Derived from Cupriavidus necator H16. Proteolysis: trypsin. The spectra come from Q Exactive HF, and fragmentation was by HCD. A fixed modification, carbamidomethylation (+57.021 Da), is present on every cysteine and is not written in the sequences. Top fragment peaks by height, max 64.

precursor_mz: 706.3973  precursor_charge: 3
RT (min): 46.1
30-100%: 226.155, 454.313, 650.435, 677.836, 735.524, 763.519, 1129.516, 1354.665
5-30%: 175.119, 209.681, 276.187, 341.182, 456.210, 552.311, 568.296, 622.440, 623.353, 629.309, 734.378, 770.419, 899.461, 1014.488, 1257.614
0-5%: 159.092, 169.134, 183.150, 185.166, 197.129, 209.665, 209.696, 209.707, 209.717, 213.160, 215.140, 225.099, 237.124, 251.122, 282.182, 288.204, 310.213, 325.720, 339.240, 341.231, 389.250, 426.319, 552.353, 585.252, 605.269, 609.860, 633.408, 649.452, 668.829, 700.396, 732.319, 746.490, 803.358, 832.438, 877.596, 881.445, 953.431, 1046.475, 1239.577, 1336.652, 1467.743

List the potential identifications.
RALIPVLPKDDEFAYTIR, probability 99%

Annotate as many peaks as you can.
175.119 y1 | 288.204 y2 | 389.250 y3 | 552.311 y4 | 623.353 y5 | 770.419 y6 | 899.461 y7 | 1014.488 y8 | 1129.516 y9 | 1257.614 y10 | 629.309 y10++ | 1354.665 y11 | 677.836 y11++ | 1467.743 y12 | 734.378 y12++ | 832.438 y14++ | 341.231 b3 | 454.313 b4 | 276.187 b5++ | 650.435 b6 | 325.720 b6++ | 763.519 b7 | 552.353 b10++ | 609.860 b11++ | 881.445 y7-H2O | 1336.652 y11-H2O | 668.829 y11-H2O++ | 633.408 b6-NH3 | 746.490 b7-NH3 | 426.319 a4 | 622.440 a6 | 735.524 a7 | 700.396 p-H2O+++ | 169.134 int. PV-CO | 185.166 int. VL-CO | 197.129 int. PV | 213.160 int. VL | 215.140 int. TI | 226.155 int. PK | 310.213 int. IPV | 339.240 int. LPK | 341.182 int. PKD | 456.210 int. PKDD | 585.252 int. PKDDE | 732.319 int. PKDDEF